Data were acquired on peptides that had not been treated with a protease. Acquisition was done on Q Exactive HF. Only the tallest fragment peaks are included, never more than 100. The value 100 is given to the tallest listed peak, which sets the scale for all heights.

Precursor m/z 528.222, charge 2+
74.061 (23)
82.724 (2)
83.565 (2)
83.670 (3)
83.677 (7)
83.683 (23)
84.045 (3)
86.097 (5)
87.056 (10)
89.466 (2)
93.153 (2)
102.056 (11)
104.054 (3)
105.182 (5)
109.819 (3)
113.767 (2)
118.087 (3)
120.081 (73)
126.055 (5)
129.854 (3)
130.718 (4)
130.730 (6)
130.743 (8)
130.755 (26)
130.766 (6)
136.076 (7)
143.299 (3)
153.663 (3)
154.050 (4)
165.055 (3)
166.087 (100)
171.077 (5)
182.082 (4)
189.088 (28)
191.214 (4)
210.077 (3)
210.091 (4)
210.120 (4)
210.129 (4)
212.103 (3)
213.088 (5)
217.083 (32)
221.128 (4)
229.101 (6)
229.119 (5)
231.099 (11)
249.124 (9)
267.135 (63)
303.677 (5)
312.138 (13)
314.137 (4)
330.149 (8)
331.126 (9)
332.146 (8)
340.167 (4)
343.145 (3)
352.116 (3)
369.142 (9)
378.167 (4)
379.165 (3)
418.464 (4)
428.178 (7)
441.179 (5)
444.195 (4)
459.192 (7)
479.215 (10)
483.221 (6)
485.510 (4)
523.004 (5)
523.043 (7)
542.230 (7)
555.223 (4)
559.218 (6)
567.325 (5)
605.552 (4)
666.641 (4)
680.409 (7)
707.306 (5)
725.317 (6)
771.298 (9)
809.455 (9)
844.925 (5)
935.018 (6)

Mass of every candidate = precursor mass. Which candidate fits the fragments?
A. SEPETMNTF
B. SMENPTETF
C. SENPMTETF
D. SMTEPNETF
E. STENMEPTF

C, SENPMTETF. Per candidate, the matched b and y ions number 4 for A, 3 for B, 7 for C, 2 for D and 3 for E.

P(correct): 99%
Marked peaks:
74.06 Imm-T
84.05 Imm-E-H2O
87.06 Imm-N
102.06 Imm-E
104.05 Imm-M
120.08 Imm-F
166.09 y1
189.09 a2
212.10 int. NP
213.09 int. TE-H2O
217.08 b2
229.10 int. PM
231.10 int. TE
249.12 y2-H2O
267.14 y2
312.14 int. PMT-H2O
314.14 int. TET-H2O
330.15 int. PMT
331.13 b3
332.15 int. TET
343.15 int. NPM
378.17 y3-H2O
428.18 b4
444.20 int. NPMT
459.19 int. PMTE
479.22 y4-H2O
559.22 b5
707.31 y6-H2O
725.32 y6
771.30 b7-H2O